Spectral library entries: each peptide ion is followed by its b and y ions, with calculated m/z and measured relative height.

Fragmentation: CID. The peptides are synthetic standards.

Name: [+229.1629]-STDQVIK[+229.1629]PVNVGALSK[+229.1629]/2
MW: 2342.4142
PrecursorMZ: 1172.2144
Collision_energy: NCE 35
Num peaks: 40
376.276 80 y1
418.250 30 b2
463.308 100 y2
533.277 300 b3
576.392 90 y3
647.429 50 y4
661.335 160 b4
704.450 210 y5
735.974 120 y10++
760.404 240 b5
770.959 50 b10++
792.516 70 y11++
803.519 90 y6
820.493 60 b11++
842.050 30 y12++
849.004 40 b12++
873.488 250 b6
884.522 70 b13++
906.080 490 y13++
917.562 190 y7
941.064 100 b14++
963.593 40 y14++
984.580 60 b15++
1014.117 30 y15++
1016.630 40 y8
1113.683 999 y9
1230.746 729 b7
1327.799 30 b8
1426.867 60 b9
1470.941 310 y10
1540.910 100 b10
1584.025 140 y11
1639.978 110 b11
1683.093 30 y12
1697.000 50 b12
1768.037 20 b13
1811.152 120 y13
1881.121 60 b14
1926.179 10 y14
1968.153 30 b15

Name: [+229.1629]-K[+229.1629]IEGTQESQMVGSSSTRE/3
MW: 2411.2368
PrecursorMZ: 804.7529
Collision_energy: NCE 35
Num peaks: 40
294.218 20 b1++
350.760 40 b2++
405.209 10 y3
415.281 110 b3++
443.792 30 b4++
492.241 40 y4
494.316 80 b5++
558.345 230 b6++
579.273 90 y5
587.428 70 b1
622.866 360 b7++
649.288 20 y12++
666.305 310 y6
700.512 40 b2
713.317 20 y13++
723.327 709 y7
730.411 999 b9++
763.841 20 y14++
795.932 200 b10++
822.395 350 y8
829.555 70 b3
845.466 400 b11++
873.977 150 b12++
886.576 20 b4
917.493 80 b13++
953.436 310 y9
961.009 20 b14++
987.624 40 b5
1004.525 20 b15++
1055.049 20 b16++
1081.494 90 y10
1115.682 40 b6
1133.099 20 b17++
1168.526 180 y11
1244.725 40 b7
1297.569 60 y12
1331.757 30 b8
1425.627 10 y13
1459.816 10 b9
1583.697 40 y15

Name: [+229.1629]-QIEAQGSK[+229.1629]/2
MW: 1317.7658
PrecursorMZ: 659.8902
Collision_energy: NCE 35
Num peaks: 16
358.229 543 b1
360.216 87 y5++
376.276 586 y1
424.737 43 y6++
463.308 174 y2
471.313 565 b2
520.329 825 y3
600.355 999 b3
648.388 521 y4
671.393 369 b4
719.425 825 y5
799.451 630 b5
848.468 934 y6
856.473 152 b6
943.505 152 b7
961.552 999 y7

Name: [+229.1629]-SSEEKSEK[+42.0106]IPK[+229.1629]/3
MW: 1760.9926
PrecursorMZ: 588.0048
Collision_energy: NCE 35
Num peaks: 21
317.202 10 b1
376.276 170 y1
395.711 20 b5++
404.234 10 b2
439.227 20 b6++
473.328 999 y2
486.800 30 y6++
503.748 30 b7++
533.277 80 b3
550.847 30 y7++
615.369 30 y8++
645.343 500 b9++
662.319 110 b4
679.890 70 y9++
693.869 20 b10++
756.518 50 y4
790.414 150 b5
877.446 20 b6
885.561 10 y5
972.593 20 y6
1006.489 20 b7

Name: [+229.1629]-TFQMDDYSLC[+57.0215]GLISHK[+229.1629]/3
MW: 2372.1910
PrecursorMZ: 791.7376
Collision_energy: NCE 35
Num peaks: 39
257.171 40 y2++
300.687 70 y3++
331.218 70 b1
357.229 60 y4++
376.276 689 y1
413.771 30 y5++
442.282 50 y6++
478.286 40 b2
513.335 330 y2
522.297 90 y7++
578.839 80 y8++
600.367 999 y3
606.345 140 b3
622.355 30 y9++
703.887 210 y10++
713.451 430 y4
737.385 170 b4
761.400 230 y11++
818.914 60 y12++
826.535 80 y5
852.412 190 b5
883.556 250 y6
884.434 160 y13++
948.463 50 y14++
967.439 370 b6
999.469 70 b15++
1021.997 40 y15++
1043.587 230 y7
1130.503 170 b7
1156.671 40 y8
1217.535 160 b8
1243.703 20 y9
1330.619 130 b9
1406.766 10 y10
1490.649 40 b10
1547.671 50 b11
1660.755 50 b12
1773.839 30 b13
1860.871 10 b14

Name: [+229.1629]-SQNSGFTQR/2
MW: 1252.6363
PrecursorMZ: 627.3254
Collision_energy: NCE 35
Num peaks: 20
175.119 33 y1
276.150 16 y4++
303.178 82 y2
304.661 49 y5++
317.202 180 b1
404.225 98 y3
405.199 49 y7++
445.261 229 b2
469.228 49 y8++
551.294 98 y4
559.304 459 b3
608.315 393 y5
646.336 311 b4
695.347 344 y6
703.357 606 b5
809.390 311 y7
850.426 999 b6
937.449 328 y8
951.473 557 b7
1079.532 753 b8

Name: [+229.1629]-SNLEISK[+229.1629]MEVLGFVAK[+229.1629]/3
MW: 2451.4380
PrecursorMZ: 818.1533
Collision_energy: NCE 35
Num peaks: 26
317.202 33 b1
376.276 246 y1
431.245 65 b2
447.313 393 y2
546.337 33 y8++
673.372 328 b4
750.471 999 y5
786.456 328 b5
790.486 131 y10++
795.452 655 b10++
834.002 115 y11++
863.555 508 y6
873.488 65 b6
880.505 442 b12++
890.544 180 y12++
954.039 377 b13++
955.065 573 y13++
962.624 262 y7
1003.573 328 b14++
1011.607 98 y14++
1039.092 164 b15++
1068.629 65 y15++
1091.666 115 y8
1222.707 98 y9
1490.829 16 b9
1589.897 16 b10

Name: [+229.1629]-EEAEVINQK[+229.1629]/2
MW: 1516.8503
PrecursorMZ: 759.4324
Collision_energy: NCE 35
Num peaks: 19
359.213 350 b1
376.276 40 y1
480.290 10 y6++
488.255 669 b2
504.334 30 y2
515.808 40 y7++
559.292 350 b3
580.330 40 y8++
618.377 70 y3
688.335 999 b4
731.461 719 y4
787.404 480 b5
830.530 629 y5
900.488 30 b6
959.572 370 y6
1014.531 20 b7
1030.609 829 y7
1142.589 60 b8
1159.652 410 y8

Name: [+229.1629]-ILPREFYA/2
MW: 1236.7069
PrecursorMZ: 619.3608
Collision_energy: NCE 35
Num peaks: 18
253.118 120 y2
343.254 589 b1
355.250 350 b4++
391.695 30 y6++
400.187 60 y3
419.771 320 b5++
448.237 50 y7++
456.338 699 b2
493.305 370 b6++
529.229 30 y4
553.391 80 b3
574.837 999 b7++
685.330 50 y5
709.492 40 b4
782.383 549 y6
895.467 789 y7
985.603 60 b6
1148.667 10 b7

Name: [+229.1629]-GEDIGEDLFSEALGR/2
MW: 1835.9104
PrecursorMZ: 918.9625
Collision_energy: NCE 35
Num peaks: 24
287.192 30 b1
345.224 10 y3
416.262 300 y4
531.261 999 b3
545.304 30 y5
632.336 70 y6
644.345 160 b4
701.367 80 b5
779.405 90 y7
830.409 180 b6
892.489 819 y8
945.436 909 b7
1007.516 200 y9
1058.520 220 b8
1136.558 40 y10
1193.580 290 y11
1205.589 130 b9
1292.621 30 b10
1306.664 779 y12
1421.691 220 y13
1492.700 70 b12
1550.733 20 y14
1605.785 30 b13
1662.806 60 b14

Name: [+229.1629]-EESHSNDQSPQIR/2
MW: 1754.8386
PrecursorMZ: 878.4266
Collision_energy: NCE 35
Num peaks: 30
288.203 23 y2
359.213 186 b1
364.706 23 y6++
479.241 81 y8++
488.255 151 b2
513.314 221 y4
514.728 128 b7++
522.757 12 y9++
575.287 116 b3
578.757 46 b8++
600.346 151 y5
622.273 46 b9++
634.803 70 y11++
712.346 337 b4
728.405 674 y6
734.829 174 b11++
791.371 186 b12++
799.378 163 b5
843.432 314 y7
957.475 93 y8
1028.448 999 b7
1044.507 279 y9
1156.507 58 b8
1181.566 163 y10
1243.539 139 b9
1268.598 151 y11
1340.592 12 b10
1397.640 58 y12
1468.650 58 b11
1581.734 58 b12

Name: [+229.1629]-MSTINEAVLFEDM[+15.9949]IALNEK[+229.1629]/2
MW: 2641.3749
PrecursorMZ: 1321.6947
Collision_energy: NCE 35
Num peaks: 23
505.318 143 y2
549.290 71 b3
619.361 214 y3
662.374 214 b4
732.445 214 y4
776.417 143 b5
803.482 285 y5
905.460 500 b6
916.567 71 y6
976.497 642 b7
1047.553 71 y16++
1063.602 285 y7
1075.566 999 b8
1178.629 214 y8
1188.650 642 b9
1307.671 143 y9
1335.718 71 b10
1454.740 285 y10
1464.761 214 b11
1567.824 357 y11
1579.787 285 b12
1666.892 143 y12
1737.929 71 y13